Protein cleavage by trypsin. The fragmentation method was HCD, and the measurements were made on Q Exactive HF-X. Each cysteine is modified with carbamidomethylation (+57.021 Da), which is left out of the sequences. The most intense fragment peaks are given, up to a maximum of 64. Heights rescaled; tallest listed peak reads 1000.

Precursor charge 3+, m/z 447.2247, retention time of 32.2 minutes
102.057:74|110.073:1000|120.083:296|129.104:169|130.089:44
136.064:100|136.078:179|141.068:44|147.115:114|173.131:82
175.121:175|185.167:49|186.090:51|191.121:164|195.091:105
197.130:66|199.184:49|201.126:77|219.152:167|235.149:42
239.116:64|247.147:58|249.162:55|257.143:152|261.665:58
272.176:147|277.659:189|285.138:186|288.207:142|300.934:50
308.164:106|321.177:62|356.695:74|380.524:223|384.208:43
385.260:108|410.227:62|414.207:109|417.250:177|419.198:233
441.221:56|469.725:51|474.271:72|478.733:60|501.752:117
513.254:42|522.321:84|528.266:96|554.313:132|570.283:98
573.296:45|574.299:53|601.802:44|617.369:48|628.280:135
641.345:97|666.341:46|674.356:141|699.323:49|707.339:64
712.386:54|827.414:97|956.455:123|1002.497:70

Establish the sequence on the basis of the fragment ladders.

The precursor at m/z 447.2247 with charge 3+ has a neutral mass of 1338.652 Da.

The y series is read from the C-terminus and starts from water plus a proton (19.018):
y1 175.121: +156.103 = R
y2 288.207: +113.086 = L/I
y3 417.250: +129.043 = E
y4 554.313: +137.063 = H
y5 641.345: +87.032 = S
y6 712.386: +71.041 = A
y7 827.414: +115.028 = D
y8 956.455: +129.041 = E
From the last y ion up to MH+: 383.20 = a stretch of undetermined residues

The b ladder begins at 1.007 (a proton) and is read from the N-terminus:
b2 285.138: +284.131 = a gap that could be F + H
b3 384.208: +99.070 = V
b4 513.254: +129.046 = E
b5 628.280: +115.026 = D
b6 699.323: +71.043 = A

That gives [gap 284.131]VEDASHELR; these steps do not settle the rest. Leu and Ile weigh the same, so both are written L.

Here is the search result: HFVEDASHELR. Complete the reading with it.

HF accounts for the 284.131 gap (calc. 284.127).
The peptide's calculated mass is 1338.632 Da.

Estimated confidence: 99%
Peak identities: 175.121 = y1 | 288.207 = y2 | 417.250 = y3 | 554.313 = y4 | 277.659 = y4++ | 641.345 = y5 | 321.177 = y5++ | 712.386 = y6 | 356.695 = y6++ | 827.414 = y7 | 414.207 = y7++ | 956.455 = y8 | 478.733 = y8++ | 528.266 = y9++ | 601.802 = y10++ | 285.138 = b2 | 384.208 = b3 | 513.254 = b4 | 628.280 = b5 | 699.323 = b6 | 469.725 = y8-H2O++ | 257.143 = a2 | 441.221 = precursor-H2O+++ | 219.152 = internal FV-CO | 247.147 = internal FV | 102.057 = immonium E | 110.073 = immonium H | 120.083 = immonium F